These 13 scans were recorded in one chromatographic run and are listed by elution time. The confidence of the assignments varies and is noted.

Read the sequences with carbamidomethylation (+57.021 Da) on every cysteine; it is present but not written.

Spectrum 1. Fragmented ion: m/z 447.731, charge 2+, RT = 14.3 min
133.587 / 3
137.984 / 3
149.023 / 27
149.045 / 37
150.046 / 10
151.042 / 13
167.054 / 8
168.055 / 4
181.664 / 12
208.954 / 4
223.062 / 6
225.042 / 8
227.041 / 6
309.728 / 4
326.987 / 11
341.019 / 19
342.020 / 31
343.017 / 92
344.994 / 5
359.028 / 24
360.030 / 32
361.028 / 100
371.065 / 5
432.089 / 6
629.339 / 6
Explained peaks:
y6+ 629.339
Proposed sequence: QHGPTAQR (low)

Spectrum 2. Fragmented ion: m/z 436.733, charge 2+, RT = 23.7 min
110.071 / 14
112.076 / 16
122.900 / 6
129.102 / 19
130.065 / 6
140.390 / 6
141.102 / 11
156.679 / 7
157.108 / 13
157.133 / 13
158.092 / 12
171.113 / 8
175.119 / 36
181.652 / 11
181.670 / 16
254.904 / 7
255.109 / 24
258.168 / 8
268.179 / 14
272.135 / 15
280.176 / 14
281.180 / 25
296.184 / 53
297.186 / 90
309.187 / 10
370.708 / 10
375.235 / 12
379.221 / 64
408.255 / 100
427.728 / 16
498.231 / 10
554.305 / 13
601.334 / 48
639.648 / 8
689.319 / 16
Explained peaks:
y1+ 175.119
y3+ 375.235
y5+ 601.334
y6++ 379.221
b2+ 272.135
b4+ 498.231
y1-H2O+ 157.108
y1-NH3+ 158.092
y6-NH3++ 370.708
b2-NH3+ 255.109
precursor-H2O++ 427.728
Proposed sequence: DRPEISR (low)

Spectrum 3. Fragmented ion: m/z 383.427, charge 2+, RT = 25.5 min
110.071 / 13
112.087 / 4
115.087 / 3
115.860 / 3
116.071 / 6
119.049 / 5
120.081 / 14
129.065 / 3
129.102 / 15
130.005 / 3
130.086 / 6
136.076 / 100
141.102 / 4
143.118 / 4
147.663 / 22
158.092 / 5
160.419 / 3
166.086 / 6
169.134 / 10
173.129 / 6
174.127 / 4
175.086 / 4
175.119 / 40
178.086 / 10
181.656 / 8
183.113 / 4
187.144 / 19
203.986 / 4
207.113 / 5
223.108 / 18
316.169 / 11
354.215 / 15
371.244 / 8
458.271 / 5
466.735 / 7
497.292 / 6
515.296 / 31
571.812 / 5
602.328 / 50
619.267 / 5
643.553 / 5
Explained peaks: no ion series assigned
Proposed sequence: unknown

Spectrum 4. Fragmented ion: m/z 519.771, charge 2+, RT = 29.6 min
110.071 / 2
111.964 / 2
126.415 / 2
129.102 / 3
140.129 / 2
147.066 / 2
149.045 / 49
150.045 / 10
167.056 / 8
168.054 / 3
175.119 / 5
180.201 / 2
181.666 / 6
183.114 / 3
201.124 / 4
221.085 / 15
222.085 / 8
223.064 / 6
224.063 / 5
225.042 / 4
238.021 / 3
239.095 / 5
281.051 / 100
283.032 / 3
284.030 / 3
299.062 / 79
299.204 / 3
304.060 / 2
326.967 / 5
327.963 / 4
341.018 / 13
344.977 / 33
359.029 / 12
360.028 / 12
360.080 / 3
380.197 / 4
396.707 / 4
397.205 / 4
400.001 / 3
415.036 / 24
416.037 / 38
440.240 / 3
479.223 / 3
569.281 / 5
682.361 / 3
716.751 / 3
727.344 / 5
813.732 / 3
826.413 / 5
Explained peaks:
y1+ 175.119
y4+ 440.240
y5+ 569.281
y6+ 682.361
y7-H2O++ 396.707
y7-NH3++ 397.205
a2+ 201.124
immonium H 110.071
Proposed sequence: EVQLEHAGR (medium)

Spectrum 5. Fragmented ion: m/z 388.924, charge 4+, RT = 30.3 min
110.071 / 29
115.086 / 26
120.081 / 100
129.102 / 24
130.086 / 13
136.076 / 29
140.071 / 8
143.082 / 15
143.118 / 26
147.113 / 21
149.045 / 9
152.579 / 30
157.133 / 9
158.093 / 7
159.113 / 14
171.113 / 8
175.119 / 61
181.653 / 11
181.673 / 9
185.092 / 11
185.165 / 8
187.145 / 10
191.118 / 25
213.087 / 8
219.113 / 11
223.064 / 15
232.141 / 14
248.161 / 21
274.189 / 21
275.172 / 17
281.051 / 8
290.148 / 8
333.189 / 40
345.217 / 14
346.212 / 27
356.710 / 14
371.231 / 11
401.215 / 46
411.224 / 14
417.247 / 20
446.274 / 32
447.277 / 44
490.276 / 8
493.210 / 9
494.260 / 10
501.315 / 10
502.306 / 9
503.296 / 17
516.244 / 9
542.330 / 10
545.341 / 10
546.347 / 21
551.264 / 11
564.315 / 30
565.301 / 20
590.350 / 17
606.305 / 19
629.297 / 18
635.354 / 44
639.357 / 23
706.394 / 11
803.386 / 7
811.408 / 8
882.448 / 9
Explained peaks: no ion series assigned
Proposed sequence: not identified

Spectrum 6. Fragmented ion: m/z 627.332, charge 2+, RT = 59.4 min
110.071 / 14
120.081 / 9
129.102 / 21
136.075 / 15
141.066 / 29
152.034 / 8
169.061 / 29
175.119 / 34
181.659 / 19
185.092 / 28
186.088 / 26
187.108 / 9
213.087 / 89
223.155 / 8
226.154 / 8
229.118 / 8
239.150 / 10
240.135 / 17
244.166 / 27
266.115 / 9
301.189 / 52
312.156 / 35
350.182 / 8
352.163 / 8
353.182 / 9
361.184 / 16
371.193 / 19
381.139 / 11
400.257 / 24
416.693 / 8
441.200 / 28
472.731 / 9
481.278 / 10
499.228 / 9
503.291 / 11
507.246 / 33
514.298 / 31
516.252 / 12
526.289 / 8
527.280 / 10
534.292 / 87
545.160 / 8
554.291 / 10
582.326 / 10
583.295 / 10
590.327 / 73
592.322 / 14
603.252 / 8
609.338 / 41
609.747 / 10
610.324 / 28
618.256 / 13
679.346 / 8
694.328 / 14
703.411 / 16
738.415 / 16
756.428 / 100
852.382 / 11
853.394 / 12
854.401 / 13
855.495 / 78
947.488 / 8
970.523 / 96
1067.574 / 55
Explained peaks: no ion series assigned
Proposed sequence: unknown
Some peaks fit a peptide that may have been co-isolated: ANPDVEINVGPK (2+, m/z 626.83): b2+ 186.088, y2+ 244.166, y3+ 301.189, y4+ 400.257, y5+ 514.298, y7+ 756.428, y8+ 855.495, y9+ 970.523, y10+ 1067.574

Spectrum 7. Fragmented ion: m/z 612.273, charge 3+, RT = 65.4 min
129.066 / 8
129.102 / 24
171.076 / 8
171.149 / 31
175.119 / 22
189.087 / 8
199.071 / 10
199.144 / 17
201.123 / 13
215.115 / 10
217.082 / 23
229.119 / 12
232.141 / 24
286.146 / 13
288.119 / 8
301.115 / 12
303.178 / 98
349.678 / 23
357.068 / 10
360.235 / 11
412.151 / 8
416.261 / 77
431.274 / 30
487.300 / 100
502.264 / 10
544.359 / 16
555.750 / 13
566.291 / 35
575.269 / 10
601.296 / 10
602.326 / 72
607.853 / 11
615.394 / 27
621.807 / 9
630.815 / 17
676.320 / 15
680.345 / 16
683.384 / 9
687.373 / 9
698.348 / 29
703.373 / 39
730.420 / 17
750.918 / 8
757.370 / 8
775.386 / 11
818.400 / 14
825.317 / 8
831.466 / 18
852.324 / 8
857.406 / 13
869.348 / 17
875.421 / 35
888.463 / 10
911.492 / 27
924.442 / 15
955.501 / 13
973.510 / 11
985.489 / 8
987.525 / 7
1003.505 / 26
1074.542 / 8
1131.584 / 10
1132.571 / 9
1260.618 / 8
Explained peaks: no ion series assigned
Proposed sequence: no peptide assigned
Some peaks fit a peptide that may have been co-isolated: KVVVTKDETTIVEGAGDTDAIAGR (4+, m/z 612.08): y1+ 175.119, y2+ 232.141, y3+ 303.178, y4+ 416.261, y5+ 487.300, y6+ 602.326, y7+ 703.373, y8+ 818.400, y9+ 875.421

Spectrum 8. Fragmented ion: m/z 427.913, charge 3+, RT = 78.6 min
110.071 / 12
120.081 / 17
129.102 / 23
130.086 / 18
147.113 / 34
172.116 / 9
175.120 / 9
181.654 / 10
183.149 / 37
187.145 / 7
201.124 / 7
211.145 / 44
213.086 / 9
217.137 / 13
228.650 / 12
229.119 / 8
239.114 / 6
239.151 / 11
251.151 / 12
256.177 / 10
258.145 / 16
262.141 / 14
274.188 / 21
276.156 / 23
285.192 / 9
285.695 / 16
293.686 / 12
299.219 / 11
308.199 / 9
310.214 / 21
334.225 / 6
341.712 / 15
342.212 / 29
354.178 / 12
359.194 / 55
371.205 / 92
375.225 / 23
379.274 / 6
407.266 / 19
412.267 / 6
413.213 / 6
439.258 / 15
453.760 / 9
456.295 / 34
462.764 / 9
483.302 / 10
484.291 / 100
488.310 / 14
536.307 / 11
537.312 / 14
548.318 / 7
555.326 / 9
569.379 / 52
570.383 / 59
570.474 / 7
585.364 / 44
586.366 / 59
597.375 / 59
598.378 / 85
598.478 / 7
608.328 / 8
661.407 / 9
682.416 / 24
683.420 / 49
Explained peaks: no ion series assigned
Proposed sequence: unassigned
Some peaks fit a peptide that may have been co-isolated: VRDLLPPIVEK (3+, m/z 426.93): y1+ 147.113, b2+ 256.177, y2+ 276.156, b3+ 371.205, y3+ 375.225, b4+ 484.291, y4+ 488.310, y5+ 585.364, b5+ 597.375, y6+ 682.416

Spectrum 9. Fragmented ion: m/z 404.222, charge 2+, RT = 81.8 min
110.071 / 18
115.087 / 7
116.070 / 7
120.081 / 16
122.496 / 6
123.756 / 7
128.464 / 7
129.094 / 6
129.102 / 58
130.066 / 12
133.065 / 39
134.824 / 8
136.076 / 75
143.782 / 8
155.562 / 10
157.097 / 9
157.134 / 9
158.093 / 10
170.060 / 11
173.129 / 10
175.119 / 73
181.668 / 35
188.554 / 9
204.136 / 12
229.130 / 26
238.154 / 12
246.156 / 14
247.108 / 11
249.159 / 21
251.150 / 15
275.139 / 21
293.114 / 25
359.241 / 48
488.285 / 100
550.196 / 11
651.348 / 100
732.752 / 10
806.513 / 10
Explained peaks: no ion series assigned
Proposed sequence: unidentified

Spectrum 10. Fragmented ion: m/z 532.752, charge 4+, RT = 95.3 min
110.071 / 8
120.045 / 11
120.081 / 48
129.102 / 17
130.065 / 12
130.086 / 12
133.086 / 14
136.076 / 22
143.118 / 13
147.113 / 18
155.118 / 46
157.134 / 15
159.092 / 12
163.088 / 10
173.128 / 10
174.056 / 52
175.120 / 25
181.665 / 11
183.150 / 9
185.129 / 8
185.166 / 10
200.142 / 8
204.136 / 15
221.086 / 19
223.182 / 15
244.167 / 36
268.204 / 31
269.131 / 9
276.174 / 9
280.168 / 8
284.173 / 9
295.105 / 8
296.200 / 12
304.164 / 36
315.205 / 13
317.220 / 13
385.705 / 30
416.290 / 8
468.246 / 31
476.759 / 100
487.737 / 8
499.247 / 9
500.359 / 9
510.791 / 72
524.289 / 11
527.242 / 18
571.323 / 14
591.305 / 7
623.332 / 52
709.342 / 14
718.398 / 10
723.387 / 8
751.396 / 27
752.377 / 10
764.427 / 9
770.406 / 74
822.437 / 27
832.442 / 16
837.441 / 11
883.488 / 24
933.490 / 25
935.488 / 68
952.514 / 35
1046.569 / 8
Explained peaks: no ion series assigned
Proposed sequence: unknown

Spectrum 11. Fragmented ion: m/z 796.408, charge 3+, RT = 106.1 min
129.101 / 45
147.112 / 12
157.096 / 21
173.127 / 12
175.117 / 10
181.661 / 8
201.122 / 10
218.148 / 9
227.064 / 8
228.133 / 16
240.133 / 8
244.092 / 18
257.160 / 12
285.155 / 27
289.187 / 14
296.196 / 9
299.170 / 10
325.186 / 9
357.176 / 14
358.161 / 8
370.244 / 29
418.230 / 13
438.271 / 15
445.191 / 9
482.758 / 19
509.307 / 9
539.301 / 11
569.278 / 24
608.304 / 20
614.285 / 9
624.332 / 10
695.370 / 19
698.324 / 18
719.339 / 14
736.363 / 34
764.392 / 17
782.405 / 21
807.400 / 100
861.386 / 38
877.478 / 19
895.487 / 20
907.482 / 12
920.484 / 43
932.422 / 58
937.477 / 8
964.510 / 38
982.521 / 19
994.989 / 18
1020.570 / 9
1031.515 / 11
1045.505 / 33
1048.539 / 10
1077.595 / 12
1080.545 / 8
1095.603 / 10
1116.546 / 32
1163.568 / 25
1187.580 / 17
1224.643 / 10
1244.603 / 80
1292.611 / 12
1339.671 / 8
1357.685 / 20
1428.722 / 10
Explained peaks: no ion series assigned
Proposed sequence: unknown
Some peaks fit a peptide that may have been co-isolated: GVAGIDGTVSTAIGAALAYEGAHER (3+, m/z 796.07): b2+ 157.096, y1+ 175.117, b3+ 228.133, b4+ 285.155, y5+ 569.278, y6+ 698.324, y7+ 861.386, y8+ 932.422, y9+ 1045.505, y10+ 1116.546, y11+ 1187.580, y12+ 1244.603, y13+ 1357.685, y14+ 1428.722

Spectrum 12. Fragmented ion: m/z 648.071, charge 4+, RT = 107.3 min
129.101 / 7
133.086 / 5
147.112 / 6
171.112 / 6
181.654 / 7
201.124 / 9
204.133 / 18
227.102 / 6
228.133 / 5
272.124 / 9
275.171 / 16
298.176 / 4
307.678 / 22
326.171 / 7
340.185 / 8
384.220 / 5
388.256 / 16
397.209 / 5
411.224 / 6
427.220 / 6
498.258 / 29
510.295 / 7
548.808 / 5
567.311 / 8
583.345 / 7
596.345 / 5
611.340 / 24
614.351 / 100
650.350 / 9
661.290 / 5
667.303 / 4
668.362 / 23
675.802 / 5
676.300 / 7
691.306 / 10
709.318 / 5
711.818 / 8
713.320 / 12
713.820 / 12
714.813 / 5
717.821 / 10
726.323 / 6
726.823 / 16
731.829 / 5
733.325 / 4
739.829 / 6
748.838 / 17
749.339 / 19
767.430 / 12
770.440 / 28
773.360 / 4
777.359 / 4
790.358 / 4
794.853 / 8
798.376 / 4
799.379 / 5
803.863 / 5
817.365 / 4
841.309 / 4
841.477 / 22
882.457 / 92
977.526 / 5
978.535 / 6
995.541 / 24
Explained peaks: no ion series assigned
Proposed sequence: no confident match

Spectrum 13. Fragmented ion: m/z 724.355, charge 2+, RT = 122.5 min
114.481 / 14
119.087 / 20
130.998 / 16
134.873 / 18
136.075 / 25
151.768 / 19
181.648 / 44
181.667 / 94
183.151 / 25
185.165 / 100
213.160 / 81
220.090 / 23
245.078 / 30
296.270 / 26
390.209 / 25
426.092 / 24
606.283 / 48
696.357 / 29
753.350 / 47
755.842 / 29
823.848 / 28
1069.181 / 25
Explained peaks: no ion series assigned
Proposed sequence: no reliable match

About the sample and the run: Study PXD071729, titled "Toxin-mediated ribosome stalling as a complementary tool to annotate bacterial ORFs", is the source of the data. Origin (species): Mycobacterium tuberculosis H37Rv. The study uses induction of the ribosome-stalling toxin VapC4 in Mycobacterium tuberculosis to find newly synthesized proteins and help annotate open reading frames. A vapC4 expression plasmid was induced (or not) with anhydrotetracycline in a parental strain and a vapBC4 deletion strain, and nascent proteins were labelled and enriched. The peptides result from digestion with trypsin. Spectrometer: Orbitrap Eclipse.